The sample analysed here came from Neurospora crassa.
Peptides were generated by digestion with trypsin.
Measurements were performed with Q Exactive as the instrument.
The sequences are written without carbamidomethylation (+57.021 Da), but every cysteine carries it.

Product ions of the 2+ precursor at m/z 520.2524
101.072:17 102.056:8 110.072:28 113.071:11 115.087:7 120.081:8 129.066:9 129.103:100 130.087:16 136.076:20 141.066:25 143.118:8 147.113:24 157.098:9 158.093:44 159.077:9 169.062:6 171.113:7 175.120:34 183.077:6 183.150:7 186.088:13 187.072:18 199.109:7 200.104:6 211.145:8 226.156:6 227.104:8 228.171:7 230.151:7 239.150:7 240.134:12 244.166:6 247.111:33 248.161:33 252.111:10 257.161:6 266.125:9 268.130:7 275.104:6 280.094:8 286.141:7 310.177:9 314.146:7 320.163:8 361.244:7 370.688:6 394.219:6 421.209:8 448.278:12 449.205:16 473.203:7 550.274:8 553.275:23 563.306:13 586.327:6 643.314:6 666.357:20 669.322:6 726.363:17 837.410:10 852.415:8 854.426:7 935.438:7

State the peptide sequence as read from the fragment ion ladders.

A precursor at m/z 520.2524 with charge 2+ means a neutral mass of 1038.490 Da.

From a start of water plus a proton (19.018), the y ions read from the C-terminal end:
y1 147.113: +128.095 = K
y2 248.161: +101.048 = T
y3 361.244: +113.083 = L/I
y4 448.278: +87.034 = S
y5 563.306: +115.028 = D
y6 726.363: +163.057 = Y
y7 854.426: +128.063 = Q
Taking the last y ion from MH+ leaves 185.07 = a gap consistent with A + N, or G + Q

b series | from N-terminus | start H+ (1.007):
b2 186.088: +185.081 = a gap consistent with A + N, or G + Q
b3 314.146: +128.058 = Q

Together the steps give [185.081 Da]QYDSLTK, with each open stretch written as its mass. L = Leu or Ile.

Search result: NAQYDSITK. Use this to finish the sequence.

The gap of 185.081 is NA, calculated 185.080.
Peptide mass: 1038.498 Da (calculated).

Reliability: 0.90
Fragment assignments: y1+ (147.113) | y2+ (248.161) | y3+ (361.244) | y4+ (448.278) | y5+ (563.306) | y6+ (726.363) | y7+ (854.426) | b2+ (186.088) | b3+ (314.146) | y1-H2O+ (129.103) | y1-NH3+ (130.087) | y2-H2O+ (230.151) | y7-NH3+ (837.410) | b2-NH3+ (169.062) | a2+ (158.093) | immonium Q (101.072) | immonium Y (136.076)